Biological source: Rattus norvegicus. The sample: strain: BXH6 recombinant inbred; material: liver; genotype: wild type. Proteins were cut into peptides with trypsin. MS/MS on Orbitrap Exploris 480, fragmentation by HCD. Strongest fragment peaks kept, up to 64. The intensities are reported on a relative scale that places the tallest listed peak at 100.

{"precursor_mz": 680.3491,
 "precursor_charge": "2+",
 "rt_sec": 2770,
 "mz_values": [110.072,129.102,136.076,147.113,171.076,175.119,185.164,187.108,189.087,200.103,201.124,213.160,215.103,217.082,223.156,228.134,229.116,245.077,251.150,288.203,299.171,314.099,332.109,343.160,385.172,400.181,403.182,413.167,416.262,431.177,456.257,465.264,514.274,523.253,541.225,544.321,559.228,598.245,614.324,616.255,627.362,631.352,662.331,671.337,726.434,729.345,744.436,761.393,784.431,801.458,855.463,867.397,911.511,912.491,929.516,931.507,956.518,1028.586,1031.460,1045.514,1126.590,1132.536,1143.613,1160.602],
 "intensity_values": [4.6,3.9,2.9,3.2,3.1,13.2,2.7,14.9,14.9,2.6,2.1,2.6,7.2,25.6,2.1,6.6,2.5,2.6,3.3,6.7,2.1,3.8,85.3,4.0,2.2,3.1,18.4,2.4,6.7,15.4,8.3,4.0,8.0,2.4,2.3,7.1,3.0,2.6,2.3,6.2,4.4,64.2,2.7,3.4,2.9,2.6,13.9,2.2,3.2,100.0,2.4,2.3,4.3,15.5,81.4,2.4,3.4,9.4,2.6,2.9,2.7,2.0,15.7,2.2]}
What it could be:
- SEDVQGISQQIR - near certain, 99%
PTMs: none
Bonds covered: 10 of 11
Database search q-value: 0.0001
Taxon: Rattus norvegicus
Order taken from the database: S1-E2
Interpreted peaks:
801.46,y7
332.11,b3
929.52,y8
631.35,y5
217.08,b2
403.18,a4
1143.61,y10
912.49,y8-NH3
431.18,b4
189.09,a2
187.11,internal DV-CO
744.44,y6
175.12,y1
1028.59,y9
456.26,y8-H2O^2
215.10,internal DV
544.32,y4
416.26,y3
288.20,y2
228.13,internal VQ
616.26,b6
911.51,y8-H2O
343.16,internal DVQ
465.26,y8^2
314.10,b3-H2O
671.34,p-H2O^2
784.43,y7-NH3
400.18,internal DVQG
1126.59,y10-NH3
245.08,internal ED
729.35,b7
598.25,b6-H2O
413.17,b4-H2O
541.23,b5-H2O
614.32,y5-NH3
299.17,internal QGI
201.12,internal IS